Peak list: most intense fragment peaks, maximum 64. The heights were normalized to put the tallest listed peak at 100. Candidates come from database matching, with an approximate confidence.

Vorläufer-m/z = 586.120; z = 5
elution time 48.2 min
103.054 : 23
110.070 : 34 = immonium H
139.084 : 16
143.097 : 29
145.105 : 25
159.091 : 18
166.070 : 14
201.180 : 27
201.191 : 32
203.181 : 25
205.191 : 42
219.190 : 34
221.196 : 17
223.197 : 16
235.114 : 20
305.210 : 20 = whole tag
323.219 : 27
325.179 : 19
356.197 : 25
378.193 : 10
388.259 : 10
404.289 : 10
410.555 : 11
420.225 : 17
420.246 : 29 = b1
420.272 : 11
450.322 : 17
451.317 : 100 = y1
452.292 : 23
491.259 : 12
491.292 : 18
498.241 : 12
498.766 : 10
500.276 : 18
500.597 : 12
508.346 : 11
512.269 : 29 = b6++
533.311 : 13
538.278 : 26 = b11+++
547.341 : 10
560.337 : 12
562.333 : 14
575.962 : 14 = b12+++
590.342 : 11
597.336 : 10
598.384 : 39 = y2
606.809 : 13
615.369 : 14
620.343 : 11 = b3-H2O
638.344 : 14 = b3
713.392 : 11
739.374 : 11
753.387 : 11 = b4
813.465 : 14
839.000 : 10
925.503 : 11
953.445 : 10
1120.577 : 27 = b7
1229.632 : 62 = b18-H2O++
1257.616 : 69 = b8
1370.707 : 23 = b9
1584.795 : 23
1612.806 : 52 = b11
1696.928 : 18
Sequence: [iTRAQ8plex]-DAFDRNPHLQNLLLDDFFK[iTRAQ8plex]
How sure: almost certain
Chemical formula: C120[13C]14H204N34[15N]2O37
Theoretical neutral mass: 2925.5599 Da
Organism: Felis catus
Neutral mass: 2925.564 Da
Stretches of unproven order: A2-F3, R5-N6, Q10-N11, L13-F17

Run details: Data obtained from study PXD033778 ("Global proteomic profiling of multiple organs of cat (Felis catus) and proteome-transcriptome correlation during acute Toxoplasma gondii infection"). The sample was taken from Felis catus. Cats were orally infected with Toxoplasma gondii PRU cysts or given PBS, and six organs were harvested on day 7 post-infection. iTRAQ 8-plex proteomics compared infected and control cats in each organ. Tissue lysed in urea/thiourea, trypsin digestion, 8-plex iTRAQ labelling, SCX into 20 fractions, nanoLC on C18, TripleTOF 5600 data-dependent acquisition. Recorded for this sample: time: 7 days post-infection. Enzymatic digestion was performed using trypsin. What were the spectra measured on? TripleTOF 5600.